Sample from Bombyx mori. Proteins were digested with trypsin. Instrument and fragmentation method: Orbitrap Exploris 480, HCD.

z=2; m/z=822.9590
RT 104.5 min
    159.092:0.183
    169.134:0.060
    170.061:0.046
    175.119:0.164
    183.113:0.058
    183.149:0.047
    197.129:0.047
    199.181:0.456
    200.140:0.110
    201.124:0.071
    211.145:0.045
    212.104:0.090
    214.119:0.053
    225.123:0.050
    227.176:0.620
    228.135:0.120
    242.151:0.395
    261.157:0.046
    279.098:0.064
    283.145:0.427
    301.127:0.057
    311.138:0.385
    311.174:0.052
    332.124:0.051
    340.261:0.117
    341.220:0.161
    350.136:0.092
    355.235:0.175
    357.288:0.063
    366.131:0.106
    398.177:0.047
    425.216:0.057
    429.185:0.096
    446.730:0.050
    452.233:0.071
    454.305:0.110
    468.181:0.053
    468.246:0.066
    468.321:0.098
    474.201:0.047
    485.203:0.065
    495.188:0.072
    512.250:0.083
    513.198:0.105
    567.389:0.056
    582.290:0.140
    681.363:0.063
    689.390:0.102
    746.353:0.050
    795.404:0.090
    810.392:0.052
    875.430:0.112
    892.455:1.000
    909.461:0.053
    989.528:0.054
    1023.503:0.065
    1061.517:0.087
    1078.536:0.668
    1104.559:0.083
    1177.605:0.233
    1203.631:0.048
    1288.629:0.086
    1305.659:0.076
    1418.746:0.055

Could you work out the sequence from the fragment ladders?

The uncharged mass of the precursor at m/z 822.9590 (2+) is 1643.903 Da.

Reading from the C-terminal end, the y series starts at water plus a proton (19.018):
y(n) 468.246: +449.228 = a gap (residues unknown)
y(n) 582.290: +114.044 = N
y(n) 681.363: +99.073 = V
y(n) 795.404: +114.041 = N
y(n) 892.455: +97.051 = P
y(n) 1078.536: +186.081 = W
y(n) 1177.605: +99.069 = V
y(n) 1305.659: +128.054 = Q
y(n) 1418.746: +113.087 = L/I
Spacing between the final y ion and MH+: 226.16 = a gap consistent with L/I + L/I

b series (read from the N-terminus; start 1.007, a proton):
b2 227.176: +226.169 = a gap consistent with L/I + L/I
b3 340.261: +113.085 = L/I
b4 468.321: +128.060 = Q
b5 567.389: +99.068 = V

Together the steps give {226.169}LQVWPNVN{449.228}, with each open stretch written as its mass. I and L are not distinguished.

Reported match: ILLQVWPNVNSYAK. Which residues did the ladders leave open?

226.169 = IL (calculated 226.168)
449.228 = SYAK (calculated 449.227)
Its calculated mass is 1643.904 Da, and the precursor gives 1643.903.

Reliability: 0.99
Ions assigned: 892.455 = y8 | 1078.536 = y9 | 227.176 = b2 | 199.181 = a2 | 242.151 = int LQ | 1177.605 = y10 | 159.092 = W immonium | 355.235 = int LLQ | 341.220 = int LQV | 582.290 = y5 | 340.261 = b3 | 875.430 = y8-NH3 | 454.305 = int LLQV | 200.140 = y2-H2O | 468.321 = b4 | 212.104 = int PN | 795.404 = y7 | 1061.517 = y9-NH3 | 1288.629 = y11-NH3 | 512.250 = int PNVNS | 1305.659 = y11 | 201.124 = y2-NH3 | 468.246 = y4 | 681.363 = y6 | 425.216 = int PNVN | 567.389 = b5 | 1418.746 = y12 | 214.119 = int NV | 311.174 = int PNV | 446.730 = y8²⁺
Apparently also in the isolation window: LNHSPFNVNIEVDSNVASDAVVK, 3+, precursor 823.42. Ions: 228.135 = b2 | 689.390 = y7 | 810.392 = b7 | 909.461 = b8 | 989.528 = y10 | 1023.503 = b9 | 1104.559 = y11 | 1203.631 = y12